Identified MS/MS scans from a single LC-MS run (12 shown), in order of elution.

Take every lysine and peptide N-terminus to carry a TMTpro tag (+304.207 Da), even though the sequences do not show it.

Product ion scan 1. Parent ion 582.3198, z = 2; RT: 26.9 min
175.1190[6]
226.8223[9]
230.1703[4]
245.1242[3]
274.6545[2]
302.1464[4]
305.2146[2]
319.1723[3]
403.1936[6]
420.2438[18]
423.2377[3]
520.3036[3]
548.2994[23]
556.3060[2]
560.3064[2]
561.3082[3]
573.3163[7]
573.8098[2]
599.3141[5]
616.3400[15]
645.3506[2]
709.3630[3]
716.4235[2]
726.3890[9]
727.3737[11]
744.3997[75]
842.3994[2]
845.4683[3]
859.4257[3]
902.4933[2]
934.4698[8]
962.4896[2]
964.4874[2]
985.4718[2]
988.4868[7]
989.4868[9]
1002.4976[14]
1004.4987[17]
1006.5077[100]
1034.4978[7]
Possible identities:
- DQPVTGSR (99%)
Monoisotopic mass: 1162.6267 Da; Explained intensity: 49%; Protein match: Uncharacterized protein (Bd0414, Q6MQP6); Species: Bdellovibrio bacteriovorus; Observed mass: 1162.625 Da
Peak assignments:
175.1190[6] y1+
226.8223[9] ?
230.1703[4] ?
245.1242[3] y2-NH3+
274.6545[2] ?
302.1464[4] y3-NH3+
305.2146[2] cleaved tag
319.1723[3] y3+
403.1936[6] y4-NH3+
420.2438[18] b1+
423.2377[3] ?
520.3036[3] a2+
548.2994[23] b2+
556.3060[2] ?
560.3064[2] ?
561.3082[3] ?
573.3163[7] precursor-H2O++
573.8098[2] precursor-NH3++
599.3141[5] y6-NH3+
616.3400[15] y6+
645.3506[2] b3+
709.3630[3] ?
716.4235[2] ?
726.3890[9] y7-H2O+
727.3737[11] y7-NH3+
744.3997[75] y7+
842.3994[2] ?
845.4683[3] b5+
859.4257[3] ?
902.4933[2] b6+
934.4698[8] ?
962.4896[2] ?
964.4874[2] ?
985.4718[2] ?
988.4868[7] ?
989.4868[9] ?
1002.4976[14] ?
1004.4987[17] ?
1006.5077[100] ?
1034.4978[7] ?

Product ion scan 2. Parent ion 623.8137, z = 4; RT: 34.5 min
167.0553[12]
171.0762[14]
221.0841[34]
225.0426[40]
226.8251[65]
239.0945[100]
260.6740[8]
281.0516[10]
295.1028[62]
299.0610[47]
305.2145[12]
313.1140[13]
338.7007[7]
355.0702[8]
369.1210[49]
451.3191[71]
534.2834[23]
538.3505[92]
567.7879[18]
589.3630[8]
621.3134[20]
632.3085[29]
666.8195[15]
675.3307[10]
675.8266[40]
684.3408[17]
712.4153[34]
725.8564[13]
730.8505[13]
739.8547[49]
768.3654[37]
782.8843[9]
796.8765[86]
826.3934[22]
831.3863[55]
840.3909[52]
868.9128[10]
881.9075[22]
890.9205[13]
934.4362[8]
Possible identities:
- NDSIERDESQGGSTSSSK (99%)
Monoisotopic mass: 2491.2283 Da; Explained intensity: 56%; Protein match: Outer membrane protein beta-barrel domain-containing protein (Bd3226, Q6MID6); Species: Bdellovibrio bacteriovorus; Observed mass: 2491.226 Da
Peak assignments:
167.0553[12] ?
171.0762[14] ?
221.0841[34] ?
225.0426[40] ?
226.8251[65] ?
239.0945[100] ?
260.6740[8] y2-H2O++
281.0516[10] ?
295.1028[62] ?
299.0610[47] ?
305.2145[12] cleaved tag
313.1140[13] ?
338.7007[7] ?
355.0702[8] ?
369.1210[49] ?
451.3191[71] y1+
534.2834[23] b2+
538.3505[92] y2+
567.7879[18] b7++
589.3630[8] ?
621.3134[20] b3+
632.3085[29] b8++
666.8195[15] b9-H2O++
675.3307[10] ?
675.8266[40] b9++
684.3408[17] ?
712.4153[34] y4+
725.8564[13] ?
730.8505[13] b10-H2O++
739.8547[49] b10++
768.3654[37] b11++
782.8843[9] ?
796.8765[86] b12++
826.3934[22] ?
831.3863[55] b13-H2O++
840.3909[52] b13++
868.9128[10] ?
881.9075[22] b14-H2O++
890.9205[13] b14++
934.4362[8] b15++

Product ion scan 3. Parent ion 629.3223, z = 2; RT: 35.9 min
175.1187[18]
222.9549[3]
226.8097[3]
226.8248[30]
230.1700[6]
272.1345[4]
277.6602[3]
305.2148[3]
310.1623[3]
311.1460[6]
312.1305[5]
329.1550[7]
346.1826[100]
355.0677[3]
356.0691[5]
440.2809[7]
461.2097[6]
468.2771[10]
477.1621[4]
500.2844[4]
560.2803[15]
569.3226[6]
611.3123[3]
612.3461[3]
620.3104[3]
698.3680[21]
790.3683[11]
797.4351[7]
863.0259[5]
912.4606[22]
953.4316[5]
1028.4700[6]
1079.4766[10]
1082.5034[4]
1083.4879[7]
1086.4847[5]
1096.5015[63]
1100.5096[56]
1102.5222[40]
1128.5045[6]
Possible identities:
- YTEVDGNR (99%)
Monoisotopic mass: 1256.6322 Da; Explained intensity: 45%; Protein match: Adenylate kinase (adk, P61115); Species: Bdellovibrio bacteriovorus; Observed mass: 1256.630 Da
Peak assignments:
175.1187[18] y1+
222.9549[3] ?
226.8097[3] ?
226.8248[30] ?
230.1700[6] ?
272.1345[4] y2-NH3+
277.6602[3] ?
305.2148[3] cleaved tag
310.1623[3] ?
311.1460[6] ?
312.1305[5] ?
329.1550[7] y3-NH3+
346.1826[100] y3+
355.0677[3] ?
356.0691[5] ?
440.2809[7] a1+
461.2097[6] y4+
468.2771[10] b1+
477.1621[4] ?
500.2844[4] ?
560.2803[15] y5+
569.3226[6] b2+
611.3123[3] ?
612.3461[3] ?
620.3104[3] ?
698.3680[21] b3+
790.3683[11] y7+
797.4351[7] b4+
863.0259[5] ?
912.4606[22] b5+
953.4316[5] ?
1028.4700[6] ?
1079.4766[10] ?
1082.5034[4] ?
1083.4879[7] ?
1086.4847[5] ?
1096.5015[63] ?
1100.5096[56] ?
1102.5222[40] ?
1128.5045[6] ?

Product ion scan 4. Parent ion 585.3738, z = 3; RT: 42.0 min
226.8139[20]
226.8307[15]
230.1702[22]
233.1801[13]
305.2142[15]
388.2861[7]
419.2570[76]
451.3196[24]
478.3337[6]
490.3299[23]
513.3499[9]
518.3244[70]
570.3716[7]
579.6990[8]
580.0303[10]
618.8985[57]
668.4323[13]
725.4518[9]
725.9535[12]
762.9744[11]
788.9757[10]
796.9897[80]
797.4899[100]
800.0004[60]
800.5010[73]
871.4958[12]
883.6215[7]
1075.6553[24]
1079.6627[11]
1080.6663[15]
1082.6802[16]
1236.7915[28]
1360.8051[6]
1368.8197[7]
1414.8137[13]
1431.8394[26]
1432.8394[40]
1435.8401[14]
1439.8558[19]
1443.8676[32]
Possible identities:
- NVPNAAKK (99%)
Monoisotopic mass: 1753.1032 Da; Explained intensity: 35%; Protein match: Glycerol kinase (glpK, Q6MJQ2); Species: Bdellovibrio bacteriovorus; Observed mass: 1753.100 Da
Peak assignments:
226.8139[20] ?
226.8307[15] ?
230.1702[22] ?
233.1801[13] ?
305.2142[15] cleaved tag
388.2861[7] ?
419.2570[76] b1+
451.3196[24] y1+
478.3337[6] ?
490.3299[23] a2+
513.3499[9] y4++
518.3244[70] b2+
570.3716[7] y5++
579.6990[8] precursor-NH3+++
580.0303[10] precursor-NH3+++ M+1
618.8985[57] y6++
668.4323[13] y7++
725.4518[9] ?
725.9535[12] ?
762.9744[11] ?
788.9757[10] ?
796.9897[80] ?
797.4899[100] ?
800.0004[60] ?
800.5010[73] ?
871.4958[12] b6+
883.6215[7] y2+
1075.6553[24] ?
1079.6627[11] ?
1080.6663[15] ?
1082.6802[16] ?
1236.7915[28] y6+
1360.8051[6] ?
1368.8197[7] ?
1414.8137[13] ?
1431.8394[26] ?
1432.8394[40] ?
1435.8401[14] ?
1439.8558[19] ?
1443.8676[32] ?

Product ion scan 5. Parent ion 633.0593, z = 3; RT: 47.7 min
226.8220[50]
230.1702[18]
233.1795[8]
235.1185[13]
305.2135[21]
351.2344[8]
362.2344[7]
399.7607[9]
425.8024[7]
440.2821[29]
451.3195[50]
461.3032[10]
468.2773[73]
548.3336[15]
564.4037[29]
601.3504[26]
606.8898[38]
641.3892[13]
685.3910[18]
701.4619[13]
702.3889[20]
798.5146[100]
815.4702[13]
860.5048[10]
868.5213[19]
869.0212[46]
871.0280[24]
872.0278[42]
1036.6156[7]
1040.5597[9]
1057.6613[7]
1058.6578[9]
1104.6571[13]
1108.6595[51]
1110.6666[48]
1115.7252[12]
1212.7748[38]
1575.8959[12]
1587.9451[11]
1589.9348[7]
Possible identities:
- GVSHPPINALKR (90%)
Monoisotopic mass: 1896.1554 Da; Explained intensity: 17%; Protein match: HTH cro/C1-type domain-containing protein (Bd2497, Q6MKA9); Species: Bdellovibrio bacteriovorus; Observed mass: 1896.156 Da
Peak assignments:
226.8220[50] ?
230.1702[18] ?
233.1795[8] ?
235.1185[13] ?
305.2135[21] cleaved tag
351.2344[8] ?
362.2344[7] b1+
399.7607[9] ?
425.8024[7] ?
440.2821[29] ?
451.3195[50] ?
461.3032[10] b2+
468.2773[73] ?
548.3336[15] b3+
564.4037[29] ?
601.3504[26] ?
606.8898[38] y8++
641.3892[13] ?
685.3910[18] b4+
701.4619[13] ?
702.3889[20] ?
798.5146[100] ?
815.4702[13] ?
860.5048[10] ?
868.5213[19] ?
869.0212[46] ?
871.0280[24] ?
872.0278[42] ?
1036.6156[7] ?
1040.5597[9] ?
1057.6613[7] ?
1058.6578[9] ?
1104.6571[13] ?
1108.6595[51] ?
1110.6666[48] ?
1115.7252[12] y7+
1212.7748[38] y8+
1575.8959[12] ?
1587.9451[11] ?
1589.9348[7] ?

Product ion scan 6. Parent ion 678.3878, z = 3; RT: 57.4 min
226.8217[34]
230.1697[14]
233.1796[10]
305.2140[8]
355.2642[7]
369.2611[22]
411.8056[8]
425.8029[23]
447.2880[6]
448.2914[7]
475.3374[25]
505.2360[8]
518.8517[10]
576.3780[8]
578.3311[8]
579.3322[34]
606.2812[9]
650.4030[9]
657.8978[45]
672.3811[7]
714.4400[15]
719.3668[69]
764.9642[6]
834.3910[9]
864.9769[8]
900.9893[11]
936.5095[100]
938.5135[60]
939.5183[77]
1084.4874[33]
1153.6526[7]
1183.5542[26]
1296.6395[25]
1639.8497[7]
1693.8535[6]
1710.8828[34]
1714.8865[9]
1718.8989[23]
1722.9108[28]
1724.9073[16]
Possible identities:
- KIVSYDLTSQDR (99%)
Monoisotopic mass: 2032.1450 Da; Explained intensity: 39%; Protein match: Flagellar motor switch protein FliM (fliM, Q6MI46); Species: Bdellovibrio bacteriovorus; Observed mass: 2032.142 Da
Peak assignments:
226.8217[34] ?
230.1697[14] ?
233.1796[10] ?
305.2140[8] cleaved tag
355.2642[7] ?
369.2611[22] b1++
411.8056[8] ?
425.8029[23] b2++
447.2880[6] ?
448.2914[7] ?
475.3374[25] b3++
505.2360[8] y4+
518.8517[10] b4++
576.3780[8] ?
578.3311[8] ?
579.3322[34] ?
606.2812[9] y5+
650.4030[9] ?
657.8978[45] b6++
672.3811[7] precursor-H2O+++
714.4400[15] b7++
719.3668[69] y6+
764.9642[6] b8++
834.3910[9] y7+
864.9769[8] ?
900.9893[11] ?
936.5095[100] ?
938.5135[60] ?
939.5183[77] ?
1084.4874[33] y9+
1153.6526[7] ?
1183.5542[26] y10+
1296.6395[25] y11+
1639.8497[7] ?
1693.8535[6] ?
1710.8828[34] ?
1714.8865[9] ?
1718.8989[23] ?
1722.9108[28] ?
1724.9073[16] ?

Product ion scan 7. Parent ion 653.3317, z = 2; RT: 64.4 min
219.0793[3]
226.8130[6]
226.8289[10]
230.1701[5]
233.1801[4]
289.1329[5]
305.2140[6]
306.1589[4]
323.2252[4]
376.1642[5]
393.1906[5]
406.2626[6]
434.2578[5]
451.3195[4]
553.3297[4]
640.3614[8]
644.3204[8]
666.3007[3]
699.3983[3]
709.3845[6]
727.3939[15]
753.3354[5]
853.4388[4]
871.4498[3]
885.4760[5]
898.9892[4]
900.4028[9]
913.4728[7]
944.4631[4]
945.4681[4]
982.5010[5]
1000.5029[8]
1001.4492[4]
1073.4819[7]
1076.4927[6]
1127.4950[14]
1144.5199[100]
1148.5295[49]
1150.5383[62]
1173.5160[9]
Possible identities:
- TFSSWSMR (99%)
Monoisotopic mass: 1304.6508 Da; Explained intensity: 28%; Protein match: Glutathione S-transferase family protein (gst, Q6MIC7); Species: Bdellovibrio bacteriovorus; Observed mass: 1304.649 Da
Peak assignments:
219.0793[3] ?
226.8130[6] ?
226.8289[10] ?
230.1701[5] ?
233.1801[4] ?
289.1329[5] y2-NH3+
305.2140[6] cleaved tag
306.1589[4] y2+
323.2252[4] ?
376.1642[5] y3-NH3+
393.1906[5] y3+
406.2626[6] b1+
434.2578[5] ?
451.3195[4] ?
553.3297[4] b2+
640.3614[8] b3+
644.3204[8] precursor-H2O++
666.3007[3] y5+
699.3983[3] a4+
709.3845[6] b4-H2O+
727.3939[15] b4+
753.3354[5] y6+
853.4388[4] ?
871.4498[3] ?
885.4760[5] a5+
898.9892[4] ?
900.4028[9] y7+
913.4728[7] b5+
944.4631[4] ?
945.4681[4] ?
982.5010[5] b6-H2O+
1000.5029[8] b6+
1001.4492[4] ?
1073.4819[7] ?
1076.4927[6] ?
1127.4950[14] ?
1144.5199[100] ?
1148.5295[49] ?
1150.5383[62] ?
1173.5160[9] ?

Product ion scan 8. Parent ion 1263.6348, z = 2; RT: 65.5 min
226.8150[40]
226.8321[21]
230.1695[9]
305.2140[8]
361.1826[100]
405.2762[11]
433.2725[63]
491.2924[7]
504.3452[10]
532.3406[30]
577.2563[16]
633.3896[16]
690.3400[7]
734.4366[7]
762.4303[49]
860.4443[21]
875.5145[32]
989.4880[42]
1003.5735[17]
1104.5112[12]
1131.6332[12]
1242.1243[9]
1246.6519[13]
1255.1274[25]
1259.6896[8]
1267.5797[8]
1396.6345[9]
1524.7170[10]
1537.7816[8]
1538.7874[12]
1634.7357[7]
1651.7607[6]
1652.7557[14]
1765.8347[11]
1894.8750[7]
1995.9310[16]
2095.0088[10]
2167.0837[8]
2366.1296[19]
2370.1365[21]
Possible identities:
- QVTEIQQQYDEGLITDGER (99%)
Monoisotopic mass: 2525.2570 Da; Explained intensity: 70%; Protein match: DNA-directed RNA polymerase subunit beta' (rpoC, Q6MJ10); Species: Bdellovibrio bacteriovorus; Observed mass: 2525.255 Da
Peak assignments:
226.8150[40] ?
226.8321[21] ?
230.1695[9] ?
305.2140[8] cleaved tag
361.1826[100] y3+
405.2762[11] a1+
433.2725[63] b1+
491.2924[7] ?
504.3452[10] a2+
532.3406[30] b2+
577.2563[16] y5+
633.3896[16] b3+
690.3400[7] y6+
734.4366[7] a4+
762.4303[49] b4+
860.4443[21] y8+
875.5145[32] b5+
989.4880[42] y9+
1003.5735[17] b6+
1104.5112[12] y10+
1131.6332[12] b7+
1242.1243[9] ?
1246.6519[13] ?
1255.1274[25] precursor-NH3++
1259.6896[8] b8+
1267.5797[8] y11+
1396.6345[9] ?
1524.7170[10] ?
1537.7816[8] b10+
1538.7874[12] b10+ M+1
1634.7357[7] y14-NH3+
1651.7607[6] y14+
1652.7557[14] ?
1765.8347[11] ?
1894.8750[7] ?
1995.9310[16] ?
2095.0088[10] ?
2167.0837[8] ?
2366.1296[19] ?
2370.1365[21] ?

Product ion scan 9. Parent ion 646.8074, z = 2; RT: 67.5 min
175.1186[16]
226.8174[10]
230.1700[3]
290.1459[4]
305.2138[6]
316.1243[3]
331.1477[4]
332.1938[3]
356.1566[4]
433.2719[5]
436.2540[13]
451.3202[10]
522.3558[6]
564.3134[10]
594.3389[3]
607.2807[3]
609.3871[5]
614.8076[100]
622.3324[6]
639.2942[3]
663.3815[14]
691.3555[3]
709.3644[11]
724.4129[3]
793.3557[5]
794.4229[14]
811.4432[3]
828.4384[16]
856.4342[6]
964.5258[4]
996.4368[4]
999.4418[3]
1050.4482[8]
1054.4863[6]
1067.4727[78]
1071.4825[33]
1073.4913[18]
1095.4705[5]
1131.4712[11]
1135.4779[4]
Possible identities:
- MWSFM[+15.9949]DR (90%)
Monoisotopic mass: 1291.6014 Da; Explained intensity: 41%; Protein match: Large ribosomal subunit protein uL5 (rplE, Q6MJ25); Species: Bdellovibrio bacteriovorus; Observed mass: 1291.600 Da
Peak assignments:
175.1186[16] y1+
226.8174[10] ?
230.1700[3] ?
290.1459[4] y2+
305.2138[6] cleaved tag
316.1243[3] ?
331.1477[4] ?
332.1938[3] ?
356.1566[4] ?
433.2719[5] ?
436.2540[13] b1+
451.3202[10] ?
522.3558[6] ?
564.3134[10] ?
594.3389[3] a2+
607.2807[3] y5-CH4SO+
609.3871[5] ?
614.8076[100] precursor-CH4SO++
622.3324[6] b2+
639.2942[3] ?
663.3815[14] ?
691.3555[3] b3-H2O+
709.3644[11] b3+
724.4129[3] ?
793.3557[5] y6-CH4SO+
794.4229[14] ?
811.4432[3] ?
828.4384[16] a4+
856.4342[6] b4+
964.5258[4] ?
996.4368[4] ?
999.4418[3] ?
1050.4482[8] ?
1054.4863[6] ?
1067.4727[78] ?
1071.4825[33] ?
1073.4913[18] ?
1095.4705[5] ?
1131.4712[11] ?
1135.4779[4] ?
Likely also present: QMVMIGYSDSAK, 3+, precursor 646.68. Ions: y1+ 451.3202, y2+ 522.3558, b2+ 564.3134, y3+ 609.3871, b3+ 663.3815, y4+ 724.4129, b4+ 794.4229, y5+ 811.4432, b6+ 964.5258

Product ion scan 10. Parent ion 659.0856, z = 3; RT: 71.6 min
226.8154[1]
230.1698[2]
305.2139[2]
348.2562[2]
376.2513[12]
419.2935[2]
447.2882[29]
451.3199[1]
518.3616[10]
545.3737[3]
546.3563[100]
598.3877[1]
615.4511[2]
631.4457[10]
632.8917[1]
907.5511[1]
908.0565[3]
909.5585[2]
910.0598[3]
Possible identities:
- VKAEVEIFK (90%)
Monoisotopic mass: 1974.2335 Da; Explained intensity: 3%; Protein match: Uncharacterized protein (Bd1399, Q6MN62); Species: Bdellovibrio bacteriovorus; Observed mass: 1974.235 Da
Peak assignments:
226.8154[1] ?
230.1698[2] ?
305.2139[2] cleaved tag
348.2562[2] ?
376.2513[12] ?
419.2935[2] ?
447.2882[29] ?
451.3199[1] y1+
518.3616[10] ?
545.3737[3] ?
546.3563[100] ?
598.3877[1] y2+
615.4511[2] ?
631.4457[10] ?
632.8917[1] b6++
907.5511[1] ?
908.0565[3] ?
909.5585[2] ?
910.0598[3] ?

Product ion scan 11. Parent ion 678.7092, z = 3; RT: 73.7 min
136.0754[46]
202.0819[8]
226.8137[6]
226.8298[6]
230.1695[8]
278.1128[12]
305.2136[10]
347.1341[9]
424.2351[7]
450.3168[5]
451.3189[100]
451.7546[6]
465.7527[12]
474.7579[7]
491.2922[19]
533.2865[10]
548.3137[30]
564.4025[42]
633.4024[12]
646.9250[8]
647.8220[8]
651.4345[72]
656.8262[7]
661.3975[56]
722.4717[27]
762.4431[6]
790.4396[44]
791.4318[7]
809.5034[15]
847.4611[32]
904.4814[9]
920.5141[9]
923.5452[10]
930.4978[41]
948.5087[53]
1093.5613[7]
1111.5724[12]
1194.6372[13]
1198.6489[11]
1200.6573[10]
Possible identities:
- WGLEGTYNSASLK (99%)
Monoisotopic mass: 2033.1079 Da; Explained intensity: 82%; Protein match: Outer membrane protein beta-barrel domain-containing protein (Bd1475, Q6MMZ4); Species: Bdellovibrio bacteriovorus; Observed mass: 2033.106 Da
Peak assignments:
136.0754[46] imm Y
202.0819[8] internal NS
226.8137[6] ?
226.8298[6] ?
230.1695[8] ?
278.1128[12] internal YN
305.2136[10] cleaved tag
347.1341[9] ?
424.2351[7] ?
450.3168[5] ?
451.3189[100] y1+
451.7546[6] ?
465.7527[12] ?
474.7579[7] ?
491.2922[19] b1+
533.2865[10] ?
548.3137[30] b2+
564.4025[42] y2+
633.4024[12] a3+
646.9250[8] ?
647.8220[8] ?
651.4345[72] y3+
656.8262[7] ?
661.3975[56] b3+
722.4717[27] y4+
762.4431[6] a4+
790.4396[44] b4+
791.4318[7] ?
809.5034[15] y5+
847.4611[32] b5+
904.4814[9] ?
920.5141[9] a6+
923.5452[10] y6+
930.4978[41] b6-H2O+
948.5087[53] b6+
1093.5613[7] b7-H2O+
1111.5724[12] b7+
1194.6372[13] ?
1198.6489[11] ?
1200.6573[10] ?

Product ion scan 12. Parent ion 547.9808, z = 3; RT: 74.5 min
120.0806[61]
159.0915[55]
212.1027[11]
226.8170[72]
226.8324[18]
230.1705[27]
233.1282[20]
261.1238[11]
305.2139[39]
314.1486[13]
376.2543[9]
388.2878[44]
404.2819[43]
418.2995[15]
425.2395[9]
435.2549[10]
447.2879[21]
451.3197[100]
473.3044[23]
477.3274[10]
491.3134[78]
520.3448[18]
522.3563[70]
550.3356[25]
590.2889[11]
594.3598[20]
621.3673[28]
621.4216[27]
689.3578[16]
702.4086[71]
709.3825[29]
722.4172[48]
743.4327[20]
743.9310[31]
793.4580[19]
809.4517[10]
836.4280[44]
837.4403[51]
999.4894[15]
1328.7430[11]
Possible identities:
- VSPNFATAYVIR (99%)
Monoisotopic mass: 1640.9211 Da; Explained intensity: 35%; Protein match: Putative signal peptide protein containing LysM motif (Bd2473, Q6MKC8); Species: Bdellovibrio bacteriovorus; Observed mass: 1640.921 Da
Peak assignments:
120.0806[61] imm F
159.0915[55] ?
212.1027[11] ?
226.8170[72] ?
226.8324[18] ?
230.1705[27] ?
233.1282[20] ?
261.1238[11] ?
305.2139[39] cleaved tag
314.1486[13] ?
376.2543[9] ?
388.2878[44] ?
404.2819[43] b1+
418.2995[15] ?
425.2395[9] ?
435.2549[10] ?
447.2879[21] ?
451.3197[100] ?
473.3044[23] b2-H2O+
477.3274[10] ?
491.3134[78] b2+
520.3448[18] ?
522.3563[70] ?
550.3356[25] y4+
590.2889[11] ?
594.3598[20] ?
621.3673[28] y5+
621.4216[27] ?
689.3578[16] ?
702.4086[71] b4+
709.3825[29] ?
722.4172[48] y6+
743.4327[20] ?
743.9310[31] ?
793.4580[19] y7+
809.4517[10] ?
836.4280[44] ?
837.4403[51] ?
999.4894[15] ?
1328.7430[11] ?

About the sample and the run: The sample analysed here came from Bdellovibrio bacteriovorus HD100. Recorded for this sample: strain: HD100 and K-12 MG1655; material: cell pellet; genotype: wild type; medium: Ca/HEPES buffer. Peptides were produced with trypsin as the protease. The instrument in this experiment was Orbitrap Fusion Lumos.